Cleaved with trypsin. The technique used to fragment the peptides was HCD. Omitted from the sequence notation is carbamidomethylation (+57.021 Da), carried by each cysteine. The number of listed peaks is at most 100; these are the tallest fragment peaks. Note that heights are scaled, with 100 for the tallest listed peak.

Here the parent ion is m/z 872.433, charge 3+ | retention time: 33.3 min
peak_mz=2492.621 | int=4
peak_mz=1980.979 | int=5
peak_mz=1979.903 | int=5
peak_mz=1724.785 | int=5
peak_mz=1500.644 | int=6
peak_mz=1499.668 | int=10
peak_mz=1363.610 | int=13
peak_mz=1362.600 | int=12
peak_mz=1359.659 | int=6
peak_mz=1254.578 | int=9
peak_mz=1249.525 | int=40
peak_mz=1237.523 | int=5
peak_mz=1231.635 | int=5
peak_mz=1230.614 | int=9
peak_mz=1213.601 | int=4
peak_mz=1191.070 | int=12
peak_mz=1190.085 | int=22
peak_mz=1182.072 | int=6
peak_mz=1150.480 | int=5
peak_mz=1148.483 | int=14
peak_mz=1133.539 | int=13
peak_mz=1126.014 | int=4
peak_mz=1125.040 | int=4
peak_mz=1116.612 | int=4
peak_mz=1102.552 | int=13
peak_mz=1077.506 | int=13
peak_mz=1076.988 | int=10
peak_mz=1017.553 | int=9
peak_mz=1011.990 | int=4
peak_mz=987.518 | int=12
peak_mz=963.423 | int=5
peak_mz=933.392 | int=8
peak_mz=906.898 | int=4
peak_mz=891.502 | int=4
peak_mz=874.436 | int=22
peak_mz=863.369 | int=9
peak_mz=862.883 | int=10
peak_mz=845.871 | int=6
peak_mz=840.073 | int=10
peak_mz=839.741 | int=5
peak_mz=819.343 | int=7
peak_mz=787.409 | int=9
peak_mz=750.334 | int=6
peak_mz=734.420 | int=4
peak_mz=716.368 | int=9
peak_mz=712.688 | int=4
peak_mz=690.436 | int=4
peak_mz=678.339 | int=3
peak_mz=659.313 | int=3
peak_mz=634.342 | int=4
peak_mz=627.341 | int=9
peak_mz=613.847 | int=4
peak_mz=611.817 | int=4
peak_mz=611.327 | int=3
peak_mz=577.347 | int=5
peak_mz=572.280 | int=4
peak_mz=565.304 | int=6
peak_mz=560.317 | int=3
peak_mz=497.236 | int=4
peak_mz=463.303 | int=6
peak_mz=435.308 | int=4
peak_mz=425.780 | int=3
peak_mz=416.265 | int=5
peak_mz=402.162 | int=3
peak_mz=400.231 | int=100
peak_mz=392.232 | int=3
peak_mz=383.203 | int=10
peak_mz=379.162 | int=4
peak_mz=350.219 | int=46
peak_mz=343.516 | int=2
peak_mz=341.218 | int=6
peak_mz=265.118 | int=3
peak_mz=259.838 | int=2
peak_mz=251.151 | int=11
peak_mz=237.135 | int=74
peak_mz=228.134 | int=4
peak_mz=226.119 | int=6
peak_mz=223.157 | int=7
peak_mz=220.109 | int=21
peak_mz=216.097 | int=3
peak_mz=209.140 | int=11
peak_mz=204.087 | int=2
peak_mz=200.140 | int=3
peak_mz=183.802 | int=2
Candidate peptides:
1) VHLLNLNSPQHITSQNCSGDPQR, probability 99%
Modified residues: only the fixed ones
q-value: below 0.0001
Precursor neutral mass: 2614.277 Da
Order not fixed by the main ion series: V1-H2, N7-S8, P9-Q10, S14-Q15, G19-D20, P21-R23
Fragment annotation: y3+ (400.23) | y5+ (572.28) | y6+ (659.31) | y7+ (819.34) | y8+ (933.39) | y10+ (1148.48) | y11+ (1249.53) | y12+ (1362.60) | y13+ (1499.67) | y13++ (750.33) | y15+ (1724.79) | y15++ (862.88) | y17++ (963.42) | y19++ (1076.99) | y20++ (1133.54) | y21++ (1190.09) | b2+ (237.14) | b3+ (350.22) | b4+ (463.30) | b5+ (577.35) | b6+ (690.44) | b8+ (891.50) | b10+ (1116.61) | b11++ (627.34) | b13++ (734.42) | y3-NH3+ (383.20) | y20-NH3++ (1125.04) | b5-NH3+ (560.32) | a2+ (209.14) | a4+ (435.31) | internal-LN-CO (200.14) | internal-SQ (216.10) | internal-HL-CO (223.16) | internal-PQ (226.12) | internal-LN (228.13) | internal-HL (251.15) | internal-LLN (341.22) | y12+ isotope (1363.61)